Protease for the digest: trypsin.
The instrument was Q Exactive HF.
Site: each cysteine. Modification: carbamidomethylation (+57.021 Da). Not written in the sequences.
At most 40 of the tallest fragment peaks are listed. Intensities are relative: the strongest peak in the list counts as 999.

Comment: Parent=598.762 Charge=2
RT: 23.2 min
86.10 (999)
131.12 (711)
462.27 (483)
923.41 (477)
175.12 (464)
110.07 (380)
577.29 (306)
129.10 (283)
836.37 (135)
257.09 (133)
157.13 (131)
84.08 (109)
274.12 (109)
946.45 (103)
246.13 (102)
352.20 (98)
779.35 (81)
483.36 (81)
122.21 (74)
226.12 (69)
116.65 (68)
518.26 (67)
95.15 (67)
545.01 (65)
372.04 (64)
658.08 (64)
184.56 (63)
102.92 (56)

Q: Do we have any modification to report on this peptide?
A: Nope.

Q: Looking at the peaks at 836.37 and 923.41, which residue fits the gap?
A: Here the gap is 87.04, a match for serine (S) with its residue mass of 87.03.

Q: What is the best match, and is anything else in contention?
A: LCSGSDDSTVR (confident)

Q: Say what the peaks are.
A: 86.10 is immonium L/I, 175.12 is y1, 246.13 is a2, 274.12 is b2, 462.27 is y4, 577.29 is y5, 779.35 is y7, 836.37 is y8, 923.41 is y9